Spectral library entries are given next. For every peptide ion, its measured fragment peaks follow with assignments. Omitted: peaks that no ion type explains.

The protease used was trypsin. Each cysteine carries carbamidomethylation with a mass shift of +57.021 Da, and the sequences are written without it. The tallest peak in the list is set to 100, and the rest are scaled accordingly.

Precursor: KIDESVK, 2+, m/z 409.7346
mz=84.082 int=9 = immonium K-NH3
mz=130.086 int=3 = y(1)-NH3
mz=246.181 int=3 = y(2)
mz=314.100 int=5 = DES-H2O internal
mz=332.112 int=5 = DES internal
mz=333.216 int=8 = y(3)
mz=357.216 int=3 = b(3)
mz=462.260 int=7 = y(4)
mz=556.266 int=4 = b(5)-NH3
mz=573.288 int=3 = b(5)
mz=577.278 int=27 = y(5)
mz=644.370 int=6 = a(6)
mz=654.358 int=2 = b(6)-H2O
mz=655.346 int=2 = b(6)-NH3
mz=672.369 int=8 = b(6)
mz=690.372 int=29 = y(6)
mz=818.465 int=100 = precursor
ID confidence: 0.99

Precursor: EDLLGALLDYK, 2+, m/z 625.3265
mz=330.161 int=3 = a(3)
mz=443.246 int=3 = a(4)
mz=471.237 int=10 = b(4)
mz=538.286 int=10 = y(4)
mz=581.299 int=3 = b(6)-H2O
mz=651.382 int=7 = y(5)
mz=712.385 int=3 = b(7)
mz=722.415 int=7 = y(6)
mz=779.418 int=100 = y(7)
mz=892.514 int=18 = y(8)
mz=1005.595 int=4 = y(9)
mz=1120.611 int=5 = y(10)
ID confidence: 0.99

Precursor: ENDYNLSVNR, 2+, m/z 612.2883
mz=86.096 int=24 = immonium L/I
mz=87.056 int=5 = immonium N
mz=88.039 int=4 = immonium D
mz=102.055 int=35 = a(1)
mz=112.087 int=5 = immonium R-NH3
mz=136.076 int=100 = immonium Y
mz=158.093 int=3 = y(1)-NH3
mz=175.119 int=42 = y(1)
mz=226.082 int=46 = b(2)-H2O
mz=227.065 int=3 = b(2)-NH3
mz=230.076 int=3 = ND internal
mz=244.094 int=5 = b(2)
mz=272.135 int=13 = y(2)-NH3
mz=278.113 int=4 = YN internal
mz=289.162 int=23 = y(2)
mz=341.109 int=39 = b(3)-H2O
mz=359.119 int=11 = b(3)
mz=388.230 int=26 = y(3)
mz=393.141 int=5 = NDY internal
mz=475.262 int=82 = y(4)
mz=504.169 int=5 = b(4)-H2O
mz=588.346 int=48 = y(5)
mz=685.362 int=16 = y(6)-NH3
mz=702.389 int=70 = y(6)
mz=865.448 int=33 = y(7)
mz=980.479 int=25 = y(8)
ID confidence: 0.99

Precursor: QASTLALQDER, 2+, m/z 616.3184
mz=86.097 int=29 = immonium L/I
mz=101.071 int=39 = a(1)
mz=172.108 int=56 = a(2)
mz=175.119 int=15 = y(1)
mz=182.092 int=17 = b(2)-H2O
mz=183.077 int=9 = b(2)-NH3
mz=200.104 int=30 = b(2)
mz=269.127 int=10 = b(3)-H2O
mz=304.162 int=72 = y(2)
mz=371.156 int=12 = b(4)-NH3
mz=547.243 int=32 = y(4)
mz=660.331 int=35 = y(5)
mz=731.368 int=100 = y(6)
mz=844.447 int=16 = y(7)
mz=1032.533 int=52 = y(9)
ID confidence: 0.99